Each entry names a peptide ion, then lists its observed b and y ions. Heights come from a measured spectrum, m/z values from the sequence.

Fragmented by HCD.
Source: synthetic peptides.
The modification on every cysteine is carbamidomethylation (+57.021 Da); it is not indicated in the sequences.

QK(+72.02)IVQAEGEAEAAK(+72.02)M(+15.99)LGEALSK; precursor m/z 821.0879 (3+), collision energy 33
147.11 239 y1
234.14 647 y2
329.18 184 b2
335.20 52 b5²⁺
347.23 275 y3
370.72 176 b6²⁺
418.27 396 y4
435.24 192 b7²⁺
442.27 191 b3
463.75 228 b8²⁺
528.27 351 b9²⁺
541.33 204 b4
547.31 197 y5
563.79 204 b10²⁺
604.33 999 y6
628.31 210 b11²⁺
663.83 115 b12²⁺
669.39 315 b5
699.35 85 b13²⁺
717.41 625 y7
740.43 319 b6
799.41 68 b14²⁺
869.47 351 b7
926.49 152 b8
1055.54 288 b9
1126.57 204 b10
1255.62 180 b11
1326.65 150 b12
1397.69 332 b13

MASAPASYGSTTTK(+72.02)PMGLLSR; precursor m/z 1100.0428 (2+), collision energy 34
175.12 220 y1
203.08 167 b2
262.15 103 y2
290.12 184 b3
361.15 53 b4
375.24 145 y3
545.34 147 y5
773.43 999 y7
973.55 186 y8
1074.60 216 y9
1175.65 270 y10
1276.69 215 y11
1363.72 179 y12
1420.75 608 y13
1583.81 268 y14
1670.84 234 y15
1741.88 85 y16
1838.93 299 y17

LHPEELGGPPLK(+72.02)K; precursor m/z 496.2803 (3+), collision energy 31
147.11 999 y1
251.15 380 b2
327.71 992 y5²⁺
347.23 891 y2
348.20 125 b3
356.22 175 y6²⁺
384.73 47 y7²⁺
388.70 136 b7²⁺
460.31 85 y3
477.25 51 b4
514.26 71 b10²⁺
557.37 907 y4
606.29 687 b5
618.85 129 y11²⁺
654.42 648 y5
687.37 65 y12²⁺
711.44 277 y6
719.37 437 b6
768.46 225 y7
833.42 420 b8
881.55 66 y8
1027.52 12 b10